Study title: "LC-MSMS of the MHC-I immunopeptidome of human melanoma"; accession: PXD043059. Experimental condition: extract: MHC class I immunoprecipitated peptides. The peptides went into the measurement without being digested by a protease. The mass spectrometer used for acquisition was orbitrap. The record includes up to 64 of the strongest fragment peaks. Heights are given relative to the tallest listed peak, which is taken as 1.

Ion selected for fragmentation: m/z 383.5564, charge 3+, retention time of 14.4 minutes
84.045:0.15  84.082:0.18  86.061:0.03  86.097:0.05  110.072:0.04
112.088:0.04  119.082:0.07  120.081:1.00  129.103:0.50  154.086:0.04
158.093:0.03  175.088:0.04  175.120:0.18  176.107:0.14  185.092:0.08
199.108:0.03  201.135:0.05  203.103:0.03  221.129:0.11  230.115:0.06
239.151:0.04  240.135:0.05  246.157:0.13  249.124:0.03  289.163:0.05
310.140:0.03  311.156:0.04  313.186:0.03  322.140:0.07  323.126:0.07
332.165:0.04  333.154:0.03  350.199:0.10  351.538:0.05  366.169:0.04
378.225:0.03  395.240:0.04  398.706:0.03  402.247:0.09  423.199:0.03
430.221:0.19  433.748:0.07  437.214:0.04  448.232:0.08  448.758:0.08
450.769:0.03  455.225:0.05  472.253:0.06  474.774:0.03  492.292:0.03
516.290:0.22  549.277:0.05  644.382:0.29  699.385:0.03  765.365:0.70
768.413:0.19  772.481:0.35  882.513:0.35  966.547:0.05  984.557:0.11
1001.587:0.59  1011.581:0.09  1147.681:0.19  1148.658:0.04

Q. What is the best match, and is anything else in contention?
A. FTQKKNLNR
Posterior probability: 99%

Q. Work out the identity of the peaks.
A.
  84.05 Q-NH3 immonium
  84.08 K-NH3 immonium
  86.10 L/I immonium
  112.09 R-NH3 immonium
  120.08 F immonium
  158.09 y1-NH3
  175.12 y1
  221.13 a2
  230.12 int TQ
  249.12 b2
  289.16 y2
  402.25 y3
  450.77 y7²⁺
  492.29 y8-H2O²⁺
  516.29 y4
  644.38 y5
  772.48 y6
  984.56 y8-NH3
  1001.59 y8
  1148.66 parent

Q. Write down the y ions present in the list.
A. y1, y2, y3, y4, y5, y6, y7 and y8.

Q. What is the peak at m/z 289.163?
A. That peak, m/z 289.163, is y2: the last 2 residues (NR), charge 1+.